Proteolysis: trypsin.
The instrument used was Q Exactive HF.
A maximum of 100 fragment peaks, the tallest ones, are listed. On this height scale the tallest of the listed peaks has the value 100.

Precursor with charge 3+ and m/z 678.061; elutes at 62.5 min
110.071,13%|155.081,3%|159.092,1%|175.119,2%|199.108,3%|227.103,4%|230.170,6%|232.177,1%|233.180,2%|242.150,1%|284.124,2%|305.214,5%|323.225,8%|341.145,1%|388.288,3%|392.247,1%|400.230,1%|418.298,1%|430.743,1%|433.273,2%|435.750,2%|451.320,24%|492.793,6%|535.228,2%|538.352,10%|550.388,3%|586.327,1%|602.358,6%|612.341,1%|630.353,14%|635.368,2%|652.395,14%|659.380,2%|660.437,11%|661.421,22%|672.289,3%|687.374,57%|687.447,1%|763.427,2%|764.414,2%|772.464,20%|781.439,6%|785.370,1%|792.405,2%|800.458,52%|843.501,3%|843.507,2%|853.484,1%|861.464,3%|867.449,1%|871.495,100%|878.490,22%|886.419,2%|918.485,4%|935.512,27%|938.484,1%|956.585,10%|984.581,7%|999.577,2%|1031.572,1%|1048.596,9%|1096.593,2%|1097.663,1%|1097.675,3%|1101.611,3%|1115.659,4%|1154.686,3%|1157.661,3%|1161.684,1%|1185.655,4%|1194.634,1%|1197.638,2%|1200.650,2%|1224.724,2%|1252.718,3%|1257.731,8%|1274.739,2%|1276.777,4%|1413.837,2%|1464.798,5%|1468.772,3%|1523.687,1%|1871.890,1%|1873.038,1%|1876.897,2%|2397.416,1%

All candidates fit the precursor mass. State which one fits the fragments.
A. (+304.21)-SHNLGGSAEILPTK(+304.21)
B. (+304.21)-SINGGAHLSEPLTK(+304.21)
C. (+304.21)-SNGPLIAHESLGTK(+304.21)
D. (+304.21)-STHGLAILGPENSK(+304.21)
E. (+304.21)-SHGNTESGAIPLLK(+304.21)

D, namely (+304.21)-STHGLAILGPENSK(+304.21). Match counts for b and y ions: 3 for A, 3 for B, 3 for C, 17 for D and 4 for E.

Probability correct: 0.99
Labelled peaks:
  451.320 y1
  538.352 y2
  652.395 y3
  781.439 y4
  878.490 y5
  935.512 y6
  1048.596 y7
  1161.684 y8
  392.247 b1
  630.353 b3
  687.374 b4
  800.458 b5
  871.495 b6
  984.581 b7
  492.793 b7++
  1097.663 b8
  1154.686 b9
  635.368 y3-NH3
  763.427 y4-H2O
  764.414 y4-NH3
  861.464 y5-NH3
  430.743 y5-H2O++
  918.485 y6-NH3
  1031.572 y7-NH3
  612.341 b3-H2O
  853.484 b6-H2O
  602.358 a3
  659.380 a4
  772.464 a5
  843.501 a6
  956.585 a7
  155.081 internal GP
  199.108 internal PE-CO
  227.103 internal PE
  242.150 internal GLA
  284.124 internal GPE
  341.145 internal PEN
  110.071 imm(H)
  305.214 tag ion